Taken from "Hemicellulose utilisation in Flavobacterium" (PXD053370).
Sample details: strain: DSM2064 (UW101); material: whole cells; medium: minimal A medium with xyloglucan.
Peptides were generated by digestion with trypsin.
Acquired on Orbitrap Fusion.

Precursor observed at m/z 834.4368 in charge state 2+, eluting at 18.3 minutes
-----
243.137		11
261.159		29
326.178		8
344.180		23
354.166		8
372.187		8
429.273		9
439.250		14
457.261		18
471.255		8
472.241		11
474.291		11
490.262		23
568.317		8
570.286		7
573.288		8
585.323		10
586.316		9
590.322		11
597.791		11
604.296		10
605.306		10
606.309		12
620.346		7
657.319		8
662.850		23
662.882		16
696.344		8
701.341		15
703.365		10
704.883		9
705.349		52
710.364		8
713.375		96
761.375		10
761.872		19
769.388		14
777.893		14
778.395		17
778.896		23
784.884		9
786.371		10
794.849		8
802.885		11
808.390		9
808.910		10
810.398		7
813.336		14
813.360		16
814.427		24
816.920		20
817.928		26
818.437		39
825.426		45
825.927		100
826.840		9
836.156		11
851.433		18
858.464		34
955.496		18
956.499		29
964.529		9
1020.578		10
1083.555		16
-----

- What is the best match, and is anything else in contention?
  IETLQQHLTNTQNK
Confidence: confident, 99%
Alternative assignments: none

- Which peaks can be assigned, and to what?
  243.14 [b(2)], 261.16 [y(2)], 344.18 [b(3)], 372.19 [y(3)-NH3], 429.27 [a(4)], 439.25 [b(4)-H2O], 457.26 [b(4)], 471.26 [internal TLQQ], 472.24 [internal ETLQ], 490.26 [y(4)], 585.32 [b(5)], 597.79 [y(10)-NH3++], 604.30 [y(5)], 606.31 [y(10)++], 662.85 [y(11)++], 696.34 [b(6)-NH3], 705.35 [y(6)], 713.38 [b(6)], 761.38 [b(13)++], 769.39 [y(13)-NH3++], 777.89 [y(13)++], 778.40 [y(13)++ isotope], 778.90 [y(13)++ 2nd isotope], 818.44 [y(7)], 825.43 [parent-H2O++], 825.93 [parent-NH3++], 955.50 [y(8)], 1083.56 [y(9)]

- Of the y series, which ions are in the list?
  y2, y4, y5, y6, y7, y8, y9, y10, y11 and y13.

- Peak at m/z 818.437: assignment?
  The ion y(7) accounts for m/z 818.437: the last 7 residues (LTNTQNK), charge 1+.